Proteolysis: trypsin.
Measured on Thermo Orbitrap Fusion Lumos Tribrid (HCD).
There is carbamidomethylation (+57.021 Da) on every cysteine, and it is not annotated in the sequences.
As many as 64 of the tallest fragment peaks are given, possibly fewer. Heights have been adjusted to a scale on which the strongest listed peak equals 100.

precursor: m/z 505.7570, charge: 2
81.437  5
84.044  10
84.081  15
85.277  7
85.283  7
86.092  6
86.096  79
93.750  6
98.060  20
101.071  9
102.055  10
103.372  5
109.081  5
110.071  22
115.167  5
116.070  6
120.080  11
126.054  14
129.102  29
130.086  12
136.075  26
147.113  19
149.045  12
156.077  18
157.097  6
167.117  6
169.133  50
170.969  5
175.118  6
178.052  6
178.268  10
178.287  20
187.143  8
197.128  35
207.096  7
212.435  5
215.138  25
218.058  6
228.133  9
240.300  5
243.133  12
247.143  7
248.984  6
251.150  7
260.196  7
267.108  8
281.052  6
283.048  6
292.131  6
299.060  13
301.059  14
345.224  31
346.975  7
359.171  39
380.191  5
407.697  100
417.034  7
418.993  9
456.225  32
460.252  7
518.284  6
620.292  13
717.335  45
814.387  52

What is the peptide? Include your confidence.
VPPPCDLGR (99%)

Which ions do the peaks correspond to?
407.697 y7++; 86.096 immonium L/I; 814.387 y7+; 169.133 a2+; 717.335 y6+; 359.171 y6++; 197.128 b2+; 456.225 y8++; 345.224 y3+; 460.252 y4+; 175.118 y1+